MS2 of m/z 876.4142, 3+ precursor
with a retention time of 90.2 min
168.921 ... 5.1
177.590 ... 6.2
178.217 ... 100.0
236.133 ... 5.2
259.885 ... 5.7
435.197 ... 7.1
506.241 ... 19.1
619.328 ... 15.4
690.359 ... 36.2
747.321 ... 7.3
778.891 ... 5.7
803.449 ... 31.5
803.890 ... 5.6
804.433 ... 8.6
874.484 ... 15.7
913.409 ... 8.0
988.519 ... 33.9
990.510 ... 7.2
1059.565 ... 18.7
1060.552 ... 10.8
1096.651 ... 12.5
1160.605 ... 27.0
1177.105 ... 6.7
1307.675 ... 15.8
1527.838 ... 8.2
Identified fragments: {"y3": 435.20, "y4": 506.24, "y5": 619.33, "y6": 690.36, "y7": 803.45, "y8": 874.48, "y9": 988.52, "y10": 1059.57, "y11": 1160.61, "y12": 1307.68}
Candidate: EGMTK[GG]EEC[Carbamidomethyl]LQFTANALALAMER
Confidence: 90%
PTMs: a diglycine remnant of ubiquitin on K5 and carbamidomethylation on C8
Matched intensity: 52%
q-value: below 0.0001
Taxon: Homo sapiens
Measured neutral mass: 2626.221 Da

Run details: This sample is of Homo sapiens origin. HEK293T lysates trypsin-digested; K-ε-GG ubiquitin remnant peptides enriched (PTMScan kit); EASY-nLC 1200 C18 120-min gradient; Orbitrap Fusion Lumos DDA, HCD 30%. Experimental condition: strain: HEK293T; material: cells; genotype: mysterin wild type overexpression; extract: K-ε-GG ubiquitin remnant peptide enrichment. Peptides were generated by digestion with trypsin. Instrument: Orbitrap Fusion Lumos (fragmentation by HCD).